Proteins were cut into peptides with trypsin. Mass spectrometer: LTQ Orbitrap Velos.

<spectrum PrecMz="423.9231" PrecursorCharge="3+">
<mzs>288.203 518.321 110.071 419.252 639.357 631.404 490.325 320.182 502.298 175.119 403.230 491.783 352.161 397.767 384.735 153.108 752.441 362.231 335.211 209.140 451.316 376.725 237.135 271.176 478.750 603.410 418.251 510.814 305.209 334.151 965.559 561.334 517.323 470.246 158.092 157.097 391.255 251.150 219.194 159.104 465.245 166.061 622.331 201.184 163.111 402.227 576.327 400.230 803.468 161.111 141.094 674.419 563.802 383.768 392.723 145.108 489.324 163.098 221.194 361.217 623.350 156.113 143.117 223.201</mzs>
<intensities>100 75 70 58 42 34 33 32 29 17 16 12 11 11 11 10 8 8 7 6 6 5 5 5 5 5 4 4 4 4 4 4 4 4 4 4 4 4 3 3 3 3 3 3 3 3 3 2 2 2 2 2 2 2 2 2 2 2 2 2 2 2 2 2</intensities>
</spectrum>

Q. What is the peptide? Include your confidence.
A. [iTRAQ8plex]-GGVIHVDIR (99%)

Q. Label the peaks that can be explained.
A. imm. H (110.071), int(GV) (157.097), y1-NH3 (158.092), y1 (175.119), int(HV-CO) (209.140), int(HV) (237.135), int(IH) (251.150), y2-NH3 (271.176), y2 (288.203), y5++ (320.182), int(HVD) (352.161), b1 (362.231), y6++ (376.725), b5++ (384.735), a2 (391.255), y3 (403.230), precursor-NH3+++ (418.251), b2 (419.252), int(IHVD) (465.245), a3 (490.325), b7++ (491.783), y4 (502.298), b3 (518.321), a4 (603.410), y5-NH3 (622.331), b4 (631.404), y5 (639.357), y6 (752.441)